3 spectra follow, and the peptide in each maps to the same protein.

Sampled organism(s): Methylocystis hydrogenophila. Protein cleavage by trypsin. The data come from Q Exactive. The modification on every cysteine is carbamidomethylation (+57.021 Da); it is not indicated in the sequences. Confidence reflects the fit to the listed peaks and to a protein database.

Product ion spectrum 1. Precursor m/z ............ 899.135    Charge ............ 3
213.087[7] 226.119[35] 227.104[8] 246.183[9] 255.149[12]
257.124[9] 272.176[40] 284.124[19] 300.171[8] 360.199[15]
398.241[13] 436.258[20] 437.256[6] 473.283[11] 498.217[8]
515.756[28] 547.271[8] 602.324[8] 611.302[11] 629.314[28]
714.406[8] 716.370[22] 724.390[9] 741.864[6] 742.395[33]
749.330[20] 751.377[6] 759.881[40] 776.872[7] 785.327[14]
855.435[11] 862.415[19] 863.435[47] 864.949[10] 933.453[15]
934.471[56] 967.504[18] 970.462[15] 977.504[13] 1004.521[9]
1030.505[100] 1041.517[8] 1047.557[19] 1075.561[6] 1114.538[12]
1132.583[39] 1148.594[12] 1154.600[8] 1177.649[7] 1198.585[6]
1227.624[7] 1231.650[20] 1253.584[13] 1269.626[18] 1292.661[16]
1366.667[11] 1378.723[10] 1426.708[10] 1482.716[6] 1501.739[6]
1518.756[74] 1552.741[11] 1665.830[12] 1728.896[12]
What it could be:
1. IDIETGLPQPLPEGSTLAFNEIGGAR: firm
Ions assigned: y4 (360.199); y5 (473.283); y6 (602.324); y7 (716.370); y8 (863.435); y9 (934.471); y10 (1047.557); y11 (1148.594); y13 (1292.661); y15 (1518.756); y15++ (759.881); y17 (1728.896); y17++ (864.949); y19++ (977.504); b6 (629.314); b7 (742.395); b9 (967.504); b11 (1177.649); y15-NH3 (1501.739); y15-NH3++ (751.377); b6-H2O (611.302); b7-H2O (724.390); a7 (714.406); internal PQ (226.119); internal PE (227.104); internal PEG (284.124); internal LPQP (436.258)

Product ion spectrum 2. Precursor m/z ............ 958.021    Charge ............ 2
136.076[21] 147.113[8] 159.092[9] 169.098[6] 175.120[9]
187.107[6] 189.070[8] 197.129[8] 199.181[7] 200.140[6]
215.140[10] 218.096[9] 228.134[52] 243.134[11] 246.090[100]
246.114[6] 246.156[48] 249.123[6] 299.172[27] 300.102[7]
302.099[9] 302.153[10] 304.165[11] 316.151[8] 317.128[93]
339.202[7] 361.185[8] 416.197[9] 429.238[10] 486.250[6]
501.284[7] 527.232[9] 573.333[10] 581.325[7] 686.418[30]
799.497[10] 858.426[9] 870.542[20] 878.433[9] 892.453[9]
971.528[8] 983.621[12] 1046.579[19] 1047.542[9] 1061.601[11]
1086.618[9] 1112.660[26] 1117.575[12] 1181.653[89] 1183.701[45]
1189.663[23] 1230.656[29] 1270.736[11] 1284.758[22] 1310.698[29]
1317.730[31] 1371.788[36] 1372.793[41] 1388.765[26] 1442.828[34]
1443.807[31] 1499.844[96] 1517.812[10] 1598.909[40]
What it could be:
1. NMAVGASTAELAILLVDAR: firm
Ions assigned: y1 (175.120); y2 (246.156); y3 (361.185); y5 (573.333); y6 (686.418); y7 (799.497); y8 (870.542); y9 (983.621); y10 (1112.660); y11 (1183.701); y12 (1284.758); y13 (1371.788); y14 (1442.828); y15 (1499.844); y16 (1598.909); b2 (246.090); b3 (317.128); b4 (416.197); b3-NH3 (300.102); b6-NH3 (527.232); a2 (218.096); internal EL-CO (215.140); internal AVG (228.134); internal EL (243.134); internal AVGA (299.172); internal MAV (302.153); y13 iso1 (1372.793)
Probably co-isolated: SDILVAGAGATGLAAALAFAR [z=2] - b3 (316.151); y13 (1189.663); y15 (1317.730); y16 (1388.765)

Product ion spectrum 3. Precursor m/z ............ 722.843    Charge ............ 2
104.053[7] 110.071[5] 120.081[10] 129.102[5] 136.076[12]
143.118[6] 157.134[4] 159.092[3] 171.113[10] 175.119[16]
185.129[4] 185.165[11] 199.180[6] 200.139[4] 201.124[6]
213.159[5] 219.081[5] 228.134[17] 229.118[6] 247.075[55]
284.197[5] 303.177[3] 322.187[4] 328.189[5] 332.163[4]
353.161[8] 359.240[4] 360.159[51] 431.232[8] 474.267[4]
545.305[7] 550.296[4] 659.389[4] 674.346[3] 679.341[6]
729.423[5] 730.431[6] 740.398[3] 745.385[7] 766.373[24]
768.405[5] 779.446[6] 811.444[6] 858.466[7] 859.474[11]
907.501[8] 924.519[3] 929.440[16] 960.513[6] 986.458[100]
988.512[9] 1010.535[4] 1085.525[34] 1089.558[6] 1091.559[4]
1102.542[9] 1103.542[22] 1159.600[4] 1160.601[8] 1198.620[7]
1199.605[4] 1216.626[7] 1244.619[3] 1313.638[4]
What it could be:
1. MDLVGYSEEVFR: firm
Ions assigned: y1 (175.119); y2 (322.187); y4 (550.296); y5 (679.341); y6 (766.373); y7 (929.440); y8 (986.458); y9 (1085.525); y10 (1198.620); y11 (1313.638); b2 (247.075); b3 (360.159); a2 (219.081); a3 (332.163); internal LV-CO (185.165); internal DL-CO (201.124); internal LV (213.159); internal DL (229.118); internal DLV (328.189); Imm-M (104.053); Imm-F (120.081); Imm-Y (136.076)

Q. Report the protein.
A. Sulfate adenylyltransferase subunit 1 (cysN, A0A3G8M5G0, Methylocystis rosea).

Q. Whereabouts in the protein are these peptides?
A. NMAVGASTAELAILLVDAR (119-137), MDLVGYSEEVFR (166-177), IDIETGLPQPLPEGSTLAFNEIGGAR (370-395).

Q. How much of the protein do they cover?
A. covered=57; length=542 residues; coverage=11%